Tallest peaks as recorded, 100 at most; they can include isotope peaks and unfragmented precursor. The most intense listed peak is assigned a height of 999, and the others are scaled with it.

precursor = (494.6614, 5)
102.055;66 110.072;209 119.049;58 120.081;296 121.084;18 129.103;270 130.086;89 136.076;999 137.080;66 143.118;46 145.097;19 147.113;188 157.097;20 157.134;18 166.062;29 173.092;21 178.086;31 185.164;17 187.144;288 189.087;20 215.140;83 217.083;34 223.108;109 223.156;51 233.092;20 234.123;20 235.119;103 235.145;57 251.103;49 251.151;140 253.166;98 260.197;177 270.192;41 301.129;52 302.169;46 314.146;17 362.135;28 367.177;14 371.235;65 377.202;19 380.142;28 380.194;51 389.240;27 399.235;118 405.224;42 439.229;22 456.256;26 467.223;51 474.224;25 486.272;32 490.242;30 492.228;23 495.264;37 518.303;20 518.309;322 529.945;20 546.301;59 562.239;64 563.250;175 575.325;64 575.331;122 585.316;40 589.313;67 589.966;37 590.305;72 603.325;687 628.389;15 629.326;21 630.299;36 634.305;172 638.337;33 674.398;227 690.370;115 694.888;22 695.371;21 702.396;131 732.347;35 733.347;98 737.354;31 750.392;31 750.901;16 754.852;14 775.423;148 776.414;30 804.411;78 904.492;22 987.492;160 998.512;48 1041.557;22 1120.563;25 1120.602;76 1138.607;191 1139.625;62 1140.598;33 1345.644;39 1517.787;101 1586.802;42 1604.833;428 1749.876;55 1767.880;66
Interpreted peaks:
136.08	imm. Y
603.33	b5
1604.83	y14
518.31	a4
120.08	imm. F
187.14	internal TL-CO
129.10	y1-H2O
674.40	a6
110.07	imm. H
1138.61	y10
147.11	y1
260.20	y2
251.15	internal LH
702.40	b6
575.33	a5
399.24	b3
690.37	y6
223.11	internal YS-CO
235.12	internal HP
1517.79	y13
253.17	b2-NH3
130.09	y1-NH3
215.14	internal TL
1120.60	y10-H2O
590.31	y15+++ isotope
589.31	y5
137.08	imm. Y isotope
102.06	imm. E
1767.88	y15
371.24	a3
546.30	b4
1749.88	y15-H2O
380.19	internal ELH
467.22	internal SELH
223.16	internal LH-CO
251.10	internal YS
302.17	b5++
1586.80	y14-H2O
270.19	b2
585.32	b5-H2O
589.97	y15+++
217.08	internal SE
638.34	y11++
737.35	b19+++
750.39	y13-H2O++
490.24	internal REFG
380.14	internal YSE
362.14	internal YSE-H2O
389.24	y3
1041.56	y9
694.89	y12++
904.49	y8
173.09	internal TA
629.33	y11-H2O++
233.09	internal YS-H2O
189.09	internal SE-CO
157.10	internal GV
145.10	internal TA-CO
121.08	imm. F isotope
Candidates:
* IREFGVYSELHPHTLTAEEIK (0.99)
Modified residues: none; Precursor mass error: +0.3 ppm; Intensity explained: 78%; Backbone bonds with an ion: 17 of 20; Protein: GMP synthase [glutamine-hydrolyzing] (guaA, P29727); Species: Bacillus subtilis; Stretches of unproven order: I1-R2, T14-L15, A17-E18

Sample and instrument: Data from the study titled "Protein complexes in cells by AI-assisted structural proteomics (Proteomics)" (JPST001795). This sample is of Bacillus subtilis subsp. subtilis str. 168 origin. Conditions of this sample: strain: 168. Enzyme used for proteolysis: trypsin. Data acquired on Q Exactive.